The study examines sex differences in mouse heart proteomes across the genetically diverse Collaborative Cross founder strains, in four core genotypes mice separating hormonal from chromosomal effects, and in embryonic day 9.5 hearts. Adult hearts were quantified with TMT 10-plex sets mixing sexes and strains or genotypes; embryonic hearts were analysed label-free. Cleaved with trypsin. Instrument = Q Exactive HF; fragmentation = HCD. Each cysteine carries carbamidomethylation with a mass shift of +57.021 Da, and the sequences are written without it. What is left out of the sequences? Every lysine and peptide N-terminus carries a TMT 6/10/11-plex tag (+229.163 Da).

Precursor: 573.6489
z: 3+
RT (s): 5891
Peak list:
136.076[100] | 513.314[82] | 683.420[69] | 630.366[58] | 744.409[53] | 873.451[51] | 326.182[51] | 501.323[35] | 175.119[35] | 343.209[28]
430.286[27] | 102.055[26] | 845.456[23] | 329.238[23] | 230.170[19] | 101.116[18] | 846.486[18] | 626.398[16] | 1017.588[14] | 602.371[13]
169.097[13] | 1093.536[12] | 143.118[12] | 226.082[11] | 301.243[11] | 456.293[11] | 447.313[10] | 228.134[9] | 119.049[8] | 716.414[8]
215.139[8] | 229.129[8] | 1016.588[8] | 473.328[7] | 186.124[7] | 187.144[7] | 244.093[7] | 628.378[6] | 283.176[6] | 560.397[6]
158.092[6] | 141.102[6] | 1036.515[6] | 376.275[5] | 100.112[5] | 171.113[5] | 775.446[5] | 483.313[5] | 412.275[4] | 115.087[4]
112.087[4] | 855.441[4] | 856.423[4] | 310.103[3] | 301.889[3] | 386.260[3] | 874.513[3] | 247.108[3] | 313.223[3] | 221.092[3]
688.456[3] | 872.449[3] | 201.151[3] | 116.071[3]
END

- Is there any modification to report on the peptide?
  No modifications to list.

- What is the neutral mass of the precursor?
  Take the m/z, subtract 1.00728, multiply what remains by 3, and you get 1717.925 Da.

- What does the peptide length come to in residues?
  The peptide has 14 residues.

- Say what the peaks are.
  immonium E at 102.055, immonium R-17 at 112.087, immonium Y at 136.076, int PA-28 at 141.102, int GI-28 at 143.118, y1-17 at 158.092, int PA at 169.097, int GI at 171.113, y1 at 175.119, int YG at 221.092, int EN-18 at 226.082, int GIG at 228.134, y2-17 at 229.129, intact tag at 230.170, int EN at 244.093, a1 at 301.243, y3-17 at 326.182, b1 at 329.238, y3 at 343.209, b2-18 at 412.275, b2 at 430.286, y4 at 456.293, a3 at 473.328, b3-18 at 483.313, b3 at 501.323, y5 at 513.314, a4 at 602.371, y6 at 626.398, b4 at 630.366, y7 at 683.420, a5 at 716.414, b5 at 744.409, a6 at 845.456, y8 at 846.486, b6-18 at 855.441, b6-17 at 856.423, b6 at 873.451, b7 at 1036.515, b8 at 1093.536

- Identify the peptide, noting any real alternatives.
  1) VTAENEYGIGLPAR (near certain)